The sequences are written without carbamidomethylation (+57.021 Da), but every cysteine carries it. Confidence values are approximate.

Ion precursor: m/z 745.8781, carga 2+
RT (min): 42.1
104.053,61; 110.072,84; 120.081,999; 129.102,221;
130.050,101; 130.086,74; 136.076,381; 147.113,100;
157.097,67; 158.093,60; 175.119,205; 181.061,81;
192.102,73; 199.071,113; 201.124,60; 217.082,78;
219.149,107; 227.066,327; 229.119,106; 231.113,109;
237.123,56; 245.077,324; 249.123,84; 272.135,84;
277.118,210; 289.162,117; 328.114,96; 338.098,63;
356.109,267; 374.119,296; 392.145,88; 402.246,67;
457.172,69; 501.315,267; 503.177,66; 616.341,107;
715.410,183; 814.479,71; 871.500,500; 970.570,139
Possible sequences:
1. EDEFVGVVDVLNR, 99%
PTMs: none; Calculated mass: 1489.7413 Da; Mass error: +0.3 ppm; Bonds covered: 11 of 12; Protein: Elongation factor G (fusA, A0A191W5W9); Protein positions: 166-178; Taxon: Vibrio anguillarum; Precursor neutral mass: 1489.742 Da; Residues whose order the peaks leave open: E1-D2
Marked peaks: 120.081 [immonium F], 129.102 [int. VG-CO], 157.097 [int. VG], 158.093 [y1-NH3], 175.119 [y1], 217.082 [a2], 227.066 [b2-H2O], 245.077 [b2], 249.123 [int. EF-CO], 272.135 [y2-NH3], 277.118 [int. EF], 289.162 [y2], 356.109 [b3-H2O], 374.119 [b3], 392.145 [int. DEF], 402.246 [y3], 501.315 [y4], 503.177 [b4-H2O], 616.341 [y5], 715.410 [y6], 814.479 [y7], 871.500 [y8], 970.570 [y9]

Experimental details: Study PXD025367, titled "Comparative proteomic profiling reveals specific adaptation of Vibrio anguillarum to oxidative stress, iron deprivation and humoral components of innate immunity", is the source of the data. The origin of the sample is Vibrio anguillarum. The proteins were cleaved with trypsin. Instrument = Q Exactive; fragmentation = HCD.